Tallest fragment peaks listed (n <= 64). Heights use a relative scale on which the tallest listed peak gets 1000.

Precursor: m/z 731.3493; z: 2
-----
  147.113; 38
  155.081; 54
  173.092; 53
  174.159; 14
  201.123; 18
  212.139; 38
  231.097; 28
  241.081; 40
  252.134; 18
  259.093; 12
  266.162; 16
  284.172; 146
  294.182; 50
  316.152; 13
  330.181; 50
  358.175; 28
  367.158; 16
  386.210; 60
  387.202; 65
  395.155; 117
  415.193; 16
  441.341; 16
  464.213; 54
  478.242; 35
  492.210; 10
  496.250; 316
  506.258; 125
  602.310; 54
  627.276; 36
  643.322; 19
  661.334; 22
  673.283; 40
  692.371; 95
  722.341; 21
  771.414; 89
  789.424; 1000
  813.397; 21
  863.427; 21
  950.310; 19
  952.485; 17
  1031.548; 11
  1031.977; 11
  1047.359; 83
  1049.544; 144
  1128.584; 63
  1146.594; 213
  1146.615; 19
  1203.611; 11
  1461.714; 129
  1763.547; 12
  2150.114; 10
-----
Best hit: EEGPPYPPVPDHK
Confidence: very likely
Runners-up: nothing close
Modifications: none | Monoisotopic mass: 1460.6936 Da | Precursor error: -6.5 ppm | Cleavages seen: 9 of 12 | Order not shown by the fragments: P8-V9, P10-D11
What each peak is: {"y(7)": 789.42, "y(4)": 496.25, "y(10)": 1146.59, "y(2)": 284.17, "y(9)": 1049.54, "int PPVPD": 506.26, "b(4)-H2O": 395.16, "y(6)": 692.37, "y(7)-H2O": 771.41, "y(10)-H2O": 1128.58, "y(7)-H2O++": 386.21, "int GP": 155.08, "y(11)++": 602.31, "int PPV": 294.18, "b(6)": 673.28, "b(2)-H2O": 241.08, "y(1)": 147.11, "y(4)-H2O": 478.24, "int PPY": 358.18, "a(2)": 231.10, "precursor-H2O++": 722.34, "int PPVPDH": 643.32, "int GPP": 252.13, "y(8)": 952.49, "y(2)-H2O": 266.16, "b(2)": 259.09, "y(11)": 1203.61, "b(5)-H2O": 492.21}

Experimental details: In terms of species, the sample is from Caenorhabditis elegans. Recorded for this sample: material: whole worm lysate, RNA bait pulldown; time: gravid adult; medium: NGM plates with E. coli HB101. Peptides were generated by digestion with trypsin. Measured on Q Exactive. Fragments with a clear isotope pattern were recalculated as singly charged ions.